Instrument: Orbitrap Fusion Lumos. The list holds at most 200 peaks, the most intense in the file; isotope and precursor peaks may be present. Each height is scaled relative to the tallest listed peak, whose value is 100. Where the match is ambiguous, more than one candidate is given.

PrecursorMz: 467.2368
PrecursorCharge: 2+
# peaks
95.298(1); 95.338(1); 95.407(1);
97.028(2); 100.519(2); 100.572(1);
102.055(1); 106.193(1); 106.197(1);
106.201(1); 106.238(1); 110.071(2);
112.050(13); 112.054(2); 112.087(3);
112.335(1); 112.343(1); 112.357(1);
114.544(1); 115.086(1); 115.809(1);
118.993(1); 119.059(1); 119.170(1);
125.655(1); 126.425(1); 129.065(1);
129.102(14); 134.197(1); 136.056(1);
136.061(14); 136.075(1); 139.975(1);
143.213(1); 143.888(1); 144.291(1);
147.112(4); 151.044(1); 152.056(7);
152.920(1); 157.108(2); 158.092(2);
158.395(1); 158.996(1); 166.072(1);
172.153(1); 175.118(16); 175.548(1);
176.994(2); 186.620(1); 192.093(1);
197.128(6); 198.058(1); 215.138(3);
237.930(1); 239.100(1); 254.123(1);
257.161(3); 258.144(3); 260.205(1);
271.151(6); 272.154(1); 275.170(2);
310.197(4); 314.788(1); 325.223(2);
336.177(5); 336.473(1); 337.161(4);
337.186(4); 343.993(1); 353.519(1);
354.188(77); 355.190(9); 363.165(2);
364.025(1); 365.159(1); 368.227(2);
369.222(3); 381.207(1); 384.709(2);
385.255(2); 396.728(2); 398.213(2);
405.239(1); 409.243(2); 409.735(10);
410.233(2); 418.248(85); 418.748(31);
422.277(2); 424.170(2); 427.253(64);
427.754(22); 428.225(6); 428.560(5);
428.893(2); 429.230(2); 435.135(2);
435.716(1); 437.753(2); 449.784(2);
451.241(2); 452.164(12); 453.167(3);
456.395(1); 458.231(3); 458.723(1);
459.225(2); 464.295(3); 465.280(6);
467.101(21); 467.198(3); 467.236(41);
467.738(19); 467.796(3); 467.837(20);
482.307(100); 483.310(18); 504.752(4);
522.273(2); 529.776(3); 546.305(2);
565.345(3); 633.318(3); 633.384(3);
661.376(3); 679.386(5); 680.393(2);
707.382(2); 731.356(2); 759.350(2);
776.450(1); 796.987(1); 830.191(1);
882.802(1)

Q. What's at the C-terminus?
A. Arginine [R].

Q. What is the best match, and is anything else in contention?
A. RNT[Phospho]PPLR
Probability correct: 99%
Also possible: n/a

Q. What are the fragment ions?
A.
mz,ion
112.09,imm R-NH3
157.11,y1-H2O
158.09,y1-NH3
175.12,y1
254.12,b2-NH3
271.15,b2
272.15,b2+i
354.19,b3-H3PO4
355.19,b3-H3PO4+i
368.23,y3-NH3
385.26,y3
418.25,precursor-H3PO4^2
418.75,precursor-H3PO4^2+i
424.17,a3
435.14,b3-NH3
451.24,b4-H3PO4
452.16,b3
453.17,b3+i
458.23,precursor-H2O^2
458.72,precursor-NH3^2
464.30,y4-H2O
465.28,y4-NH3
467.24,precursor^2
467.74,precursor^2+i
482.31,y4
483.31,y4+i
565.35,y5-H3PO4
661.38,b6-H3PO4
679.39,y6-H3PO4
680.39,y6-H3PO4+i
731.36,a6
759.35,b6